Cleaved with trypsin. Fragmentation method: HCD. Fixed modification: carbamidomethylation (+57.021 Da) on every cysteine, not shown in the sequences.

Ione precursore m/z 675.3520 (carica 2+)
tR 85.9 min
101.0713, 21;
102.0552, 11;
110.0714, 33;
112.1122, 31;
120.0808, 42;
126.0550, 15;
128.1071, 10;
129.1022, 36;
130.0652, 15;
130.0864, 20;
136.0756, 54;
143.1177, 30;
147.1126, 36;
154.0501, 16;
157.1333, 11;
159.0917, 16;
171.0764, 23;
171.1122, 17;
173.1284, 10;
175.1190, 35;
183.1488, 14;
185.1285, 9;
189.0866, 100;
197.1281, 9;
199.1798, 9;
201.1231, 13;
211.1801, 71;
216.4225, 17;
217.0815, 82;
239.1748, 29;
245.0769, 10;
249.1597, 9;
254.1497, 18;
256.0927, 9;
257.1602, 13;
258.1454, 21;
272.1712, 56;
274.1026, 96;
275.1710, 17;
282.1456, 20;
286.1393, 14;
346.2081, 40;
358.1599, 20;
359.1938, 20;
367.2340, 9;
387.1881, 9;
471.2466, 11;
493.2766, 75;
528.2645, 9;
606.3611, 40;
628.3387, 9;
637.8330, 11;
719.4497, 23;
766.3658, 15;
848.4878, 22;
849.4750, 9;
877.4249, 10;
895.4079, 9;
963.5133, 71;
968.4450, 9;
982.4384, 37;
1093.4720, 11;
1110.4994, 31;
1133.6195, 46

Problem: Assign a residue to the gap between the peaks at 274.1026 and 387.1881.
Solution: Spacing 113.0855 -> leucine or isoleucine (L/I), residue mass 113.0841.

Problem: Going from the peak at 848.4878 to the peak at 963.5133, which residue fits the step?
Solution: The gap is 115.0255, which matches aspartate (D), residue mass 115.0269.

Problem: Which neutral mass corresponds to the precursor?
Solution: Multiplying (m/z − 1.00728) by 2 gives a neutral mass of 1348.689 Da.

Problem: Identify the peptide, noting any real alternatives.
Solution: SEGLDELIFAQK [0.99]

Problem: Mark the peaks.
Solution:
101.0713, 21 immonium Q;
102.0552, 11 immonium E;
110.0714, 33 unassigned;
112.1122, 31 unassigned;
120.0808, 42 immonium F;
126.0550, 15 unassigned;
128.1071, 10 unassigned;
129.1022, 36 y1-H2O;
130.0652, 15 unassigned;
130.0864, 20 y1-NH3;
136.0756, 54 unassigned;
143.1177, 30 int. GL-CO;
147.1126, 36 y1;
154.0501, 16 unassigned;
157.1333, 11 unassigned;
159.0917, 16 unassigned;
171.0764, 23 unassigned;
171.1122, 17 int. GL;
173.1284, 10 unassigned;
175.1190, 35 unassigned;
183.1488, 14 unassigned;
185.1285, 9 unassigned;
189.0866, 100 a2;
197.1281, 9 unassigned;
199.1798, 9 unassigned;
201.1231, 13 unassigned;
211.1801, 71 unassigned;
216.4225, 17 unassigned;
217.0815, 82 b2;
239.1748, 29 unassigned;
245.0769, 10 int. DE;
249.1597, 9 unassigned;
254.1497, 18 unassigned;
256.0927, 9 b3-H2O;
257.1602, 13 y2-H2O;
258.1454, 21 y2-NH3;
272.1712, 56 unassigned;
274.1026, 96 b3;
275.1710, 17 y2;
282.1456, 20 unassigned;
286.1393, 14 int. GLD;
346.2081, 40 y3;
358.1599, 20 int. LDE;
359.1938, 20 a4;
367.2340, 9 unassigned;
387.1881, 9 b4;
471.2466, 11 int. LDEL;
493.2766, 75 y4;
528.2645, 9 unassigned;
606.3611, 40 y5;
628.3387, 9 unassigned;
637.8330, 11 unassigned;
719.4497, 23 y6;
766.3658, 15 unassigned;
848.4878, 22 y7;
849.4750, 9 unassigned;
877.4249, 10 unassigned;
895.4079, 9 unassigned;
963.5133, 71 y8;
968.4450, 9 unassigned;
982.4384, 37 unassigned;
1093.4720, 11 unassigned;
1110.4994, 31 unassigned;
1133.6195, 46 y10

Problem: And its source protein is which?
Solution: Cytosolic non-specific dipeptidase (Cndp2, Q9D1A2), residues 170 to 181.

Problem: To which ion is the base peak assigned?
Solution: m/z 189.0866 is a2: the first 2 residues (SE), charge 1+, minus CO.

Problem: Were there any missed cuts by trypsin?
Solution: Zero.